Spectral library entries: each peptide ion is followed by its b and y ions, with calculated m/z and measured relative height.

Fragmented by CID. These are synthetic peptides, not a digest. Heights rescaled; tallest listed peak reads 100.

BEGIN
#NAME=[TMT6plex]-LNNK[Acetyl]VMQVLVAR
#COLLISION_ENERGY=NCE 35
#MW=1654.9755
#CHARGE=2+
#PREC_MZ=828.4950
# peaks
246.156/5(y2) 343.254/51(b1) 345.224/14(y3) 457.297/30(b2) 458.309/37(y4) 486.281/25(b6 2+) 543.329/14(y9 2+) 550.310/12(b7 2+) 557.377/19(y5) 571.340/32(b3)
600.350/95(y10 2+) 656.386/6(b9 2+) 657.372/8(y11 2+) 685.436/27(y6) 705.921/1(b10 2+) 741.446/93(b4) 816.476/28(y7) 840.514/100(b5) 915.544/40(y8) 971.555/31(b6)
1085.650/17(y9) 1099.613/26(b7) 1198.682/22(b8) 1199.693/72(y10) 1311.766/11(b9) 1313.736/59(y11) 1410.834/9(b10) 1481.871/10(b11)
END

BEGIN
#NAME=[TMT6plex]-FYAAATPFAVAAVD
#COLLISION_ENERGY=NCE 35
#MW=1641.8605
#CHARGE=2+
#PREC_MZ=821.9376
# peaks
375.187/14(y4) 611.339/14(b3) 753.413/57(b5) 789.414/100(y8) 854.461/100(b6) 890.462/43(y9) 1169.619/14(b9) 1268.688/43(b10) 1339.725/14(b11)
END

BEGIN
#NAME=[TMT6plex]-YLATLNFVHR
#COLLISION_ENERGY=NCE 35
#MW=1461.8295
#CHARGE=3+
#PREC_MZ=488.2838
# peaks
156.593/2(y2 2+) 175.119/15(y1) 206.127/2(y3 2+) 279.661/14(y4 2+) 312.178/49(y2) 336.682/31(y5 2+) 393.234/31(b1) 411.246/83(y3) 443.748/7(y7 2+) 506.318/18(b2)
558.315/68(y4) 577.355/51(b3) 644.866/32(b9 2+) 672.358/100(y5) 678.402/99(b4) 785.442/9(y6) 791.486/32(b5) 886.489/2(y7) 905.529/27(b6) 1052.598/3(b7)
1151.666/4(b8)
END

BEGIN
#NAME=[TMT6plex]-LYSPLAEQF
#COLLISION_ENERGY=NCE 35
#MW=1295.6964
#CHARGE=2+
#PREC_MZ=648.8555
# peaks
294.145/26(y2) 343.254/2(b1) 423.187/13(y3) 494.225/13(y4) 506.318/15(b2) 593.350/35(b3) 704.361/20(y6) 791.393/9(y7) 803.486/74(b5) 874.524/100(b6)
954.457/2(y8) 1003.566/76(b7) 1131.625/4(b8)
END

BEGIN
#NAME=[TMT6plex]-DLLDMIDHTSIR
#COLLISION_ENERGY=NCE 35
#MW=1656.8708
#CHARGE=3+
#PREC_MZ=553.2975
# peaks
175.119/5(y1) 288.203/2(y2) 307.174/17(y5 2+) 345.197/5(b1) 364.688/16(y6 2+) 375.235/14(y3) 421.230/8(y7 2+) 458.281/14(b2) 476.283/40(y4) 486.750/66(y8 2+)
544.264/16(y9 2+) 571.365/10(b3) 591.805/18(b8 2+) 600.806/3(y10 2+) 613.342/36(y5) 642.329/11(b9 2+) 657.348/8(y11 2+) 685.845/9(b10 2+) 686.392/100(b4) 728.369/56(y6)
742.387/5(b11 2+) 817.433/49(b5) 841.453/10(y7) 930.517/10(b6) 972.493/1(y8) 1045.544/19(b7) 1087.520/1(y9)
END

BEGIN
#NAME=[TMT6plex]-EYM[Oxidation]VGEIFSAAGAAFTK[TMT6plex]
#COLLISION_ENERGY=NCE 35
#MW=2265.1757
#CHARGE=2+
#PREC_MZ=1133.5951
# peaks
359.213/13(b1) 376.276/40(y1) 477.323/26(y2) 483.285/1(y8 2+) 522.276/20(b2) 600.335/2(y10 2+) 624.392/31(y3) 656.877/1(y11 2+) 669.312/21(b3) 695.429/35(y4)
749.909/2(y13 2+) 766.466/17(y5) 768.380/18(b4) 799.443/6(y14 2+) 823.488/67(y6) 825.401/16(b5) 872.961/6(y15 2+) 894.525/49(y7) 954.444/47(b6) 965.562/38(y8)
1052.594/97(y9) 1067.528/55(b7) 1199.662/100(y10) 1214.596/28(b8) 1301.629/19(b9) 1312.746/38(y11) 1372.666/15(b10) 1441.789/13(y12) 1443.703/25(b11) 1498.810/56(y13)
1500.724/21(b12) 1571.761/18(b13) 1597.879/25(y14) 1642.798/21(b14) 1744.914/9(y15) 1789.867/13(b15) 1890.915/28(b16) 1907.977/9(y16)
END

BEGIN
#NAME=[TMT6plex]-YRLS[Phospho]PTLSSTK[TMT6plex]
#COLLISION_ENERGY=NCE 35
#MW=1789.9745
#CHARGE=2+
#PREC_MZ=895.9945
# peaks
376.276/12(y1) 393.234/4(b1) 433.263/4(y6 2+) 477.323/4(y2) 549.335/11(b2) 564.355/7(y3) 565.289/2(y8 2+) 570.804/1(b7 2+) 614.320/3(b8 2+) 651.387/42(y4)
662.419/14(b3) 708.360/10(b10 2+) 764.472/19(y5) 829.417/33(b4) 865.519/12(y6) 926.470/3(b5) 962.572/100(y7) 1027.517/2(b6) 1129.570/5(y8) 1140.602/8(b7)
1227.634/2(b8) 1242.654/6(y9)
END

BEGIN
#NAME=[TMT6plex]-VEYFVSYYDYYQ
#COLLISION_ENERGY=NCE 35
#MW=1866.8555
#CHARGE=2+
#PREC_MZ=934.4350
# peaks
310.140/20(y2) 329.239/2(b1) 458.281/6(b2) 473.203/7(y3) 588.230/13(y4) 621.345/13(b3) 751.293/35(y5) 768.413/22(b4) 867.481/100(b5) 914.357/20(y6)
954.513/30(b6) 1001.389/44(y7) 1100.457/18(y8) 1117.577/50(b7) 1247.526/7(y9) 1280.640/29(b8) 1395.667/38(b9) 1410.589/3(y10) 1539.631/2(y11) 1558.730/60(b10)
1721.794/35(b11)
END

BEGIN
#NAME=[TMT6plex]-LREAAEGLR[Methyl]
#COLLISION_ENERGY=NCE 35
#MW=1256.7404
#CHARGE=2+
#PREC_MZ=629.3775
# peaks
189.135/33(y1) 280.164/3(y5 2+) 302.219/64(y2) 315.682/4(y6 2+) 343.254/12(b1) 350.221/2(b4 2+) 359.240/83(y3) 380.203/2(y7 2+) 385.740/5(b5 2+) 450.261/43(b6 2+)
458.254/12(y8 2+) 478.772/28(b7 2+) 488.283/12(y4) 499.355/25(b2) 535.314/43(b8 2+) 559.320/30(y5) 699.435/6(b4) 759.400/34(y7) 770.472/13(b5) 899.515/100(b6)
915.501/5(y8) 956.536/31(b7) 1069.620/71(b8)
END

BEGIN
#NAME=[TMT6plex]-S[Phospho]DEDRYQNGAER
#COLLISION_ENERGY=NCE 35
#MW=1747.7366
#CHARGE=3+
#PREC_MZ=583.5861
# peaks
175.119/12(y1) 188.103/1(y3 2+) 273.635/2(y5 2+) 304.162/3(y2) 375.199/5(y3) 397.169/6(b1) 419.196/2(y7 2+) 432.220/62(y4) 456.687/17(b5 2+) 497.247/55(y8 2+)
512.195/46(b2) 538.218/15(b6 2+) 546.263/27(y5) 554.760/93(y9 2+) 602.248/11(b7 2+) 619.281/100(y10 2+) 641.238/23(b3) 674.322/8(y6) 676.795/10(y11 2+) 687.780/4(b9 2+)
723.298/7(b10 2+) 756.265/18(b4) 787.820/33(b11 2+) 837.385/5(y7) 912.366/2(b5) 993.486/2(y8)
END

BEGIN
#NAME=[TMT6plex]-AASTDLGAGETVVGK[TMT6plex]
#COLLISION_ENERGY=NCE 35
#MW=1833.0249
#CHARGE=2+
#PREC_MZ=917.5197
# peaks
301.207/5(b1) 372.244/10(b2) 376.276/9(y1) 433.297/29(y2) 459.276/9(b3) 523.806/1(y9 2+) 532.366/23(y3) 560.324/8(b4) 631.434/10(y4) 675.351/100(b5)
731.901/2(y13 2+) 732.482/16(y5) 788.435/20(b6) 845.457/28(b7) 861.524/4(y6) 973.515/3(b9) 989.583/12(y8) 1046.604/27(y9) 1102.558/15(b10) 1159.688/56(y10)
1203.605/4(b11) 1274.715/12(y11) 1302.674/11(b12) 1375.763/6(y12) 1401.742/16(b13) 1458.764/3(b14) 1462.795/13(y13) 1533.832/9(y14)
END